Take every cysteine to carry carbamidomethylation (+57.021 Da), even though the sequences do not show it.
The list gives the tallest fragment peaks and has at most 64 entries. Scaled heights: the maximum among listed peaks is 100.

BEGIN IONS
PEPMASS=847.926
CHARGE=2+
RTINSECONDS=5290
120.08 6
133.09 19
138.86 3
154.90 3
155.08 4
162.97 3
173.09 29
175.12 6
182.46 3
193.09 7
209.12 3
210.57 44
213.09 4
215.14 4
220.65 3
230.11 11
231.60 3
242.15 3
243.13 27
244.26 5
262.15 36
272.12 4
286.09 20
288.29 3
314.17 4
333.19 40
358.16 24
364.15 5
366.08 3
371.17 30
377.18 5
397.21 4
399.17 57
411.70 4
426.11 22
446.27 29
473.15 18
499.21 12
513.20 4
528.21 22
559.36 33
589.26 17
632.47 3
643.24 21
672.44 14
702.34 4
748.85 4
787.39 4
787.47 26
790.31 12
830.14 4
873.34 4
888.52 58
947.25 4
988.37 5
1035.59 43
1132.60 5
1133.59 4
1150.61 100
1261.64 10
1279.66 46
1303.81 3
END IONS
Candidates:
#1 CAALEDFTDILLASR	high, 99%
Modifications: only the fixed ones
Molecular formula: C73H119N19O25S
Theoretical neutral mass: 1693.8345 Da
Explained intensity: 54%
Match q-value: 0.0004
Protein's organism: Synechocystis sp.
Labelled peaks: imm. F (120.08), y1 (175.12), internal LE-28 (215.14), internal LE (243.13), y2 (262.15), internal ALE (314.17), y3 (333.19), internal LED (358.16), internal DFT (364.15), y4 (446.27), y5 (559.36), y6 (672.44), y7 (787.47), y8 (888.52), y9 (1035.59), y10-18 (1132.60), y10-17 (1133.59), y10 (1150.61), y11-18 (1261.64), y11 (1279.66)

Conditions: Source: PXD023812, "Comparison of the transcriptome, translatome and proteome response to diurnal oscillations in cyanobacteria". The sample was taken from Synechocystis sp. PCC 6803 substr. GT-I. Sample conditions: strain: PCC 6803 substrain GT-I; material: cells; medium: BG-11; setting: turbidostat photobioreactor, artificial day-night light regime, 7% CO2. The protease here was trypsin. Instrument used: Q Exactive HF. Fragmentation used: HCD.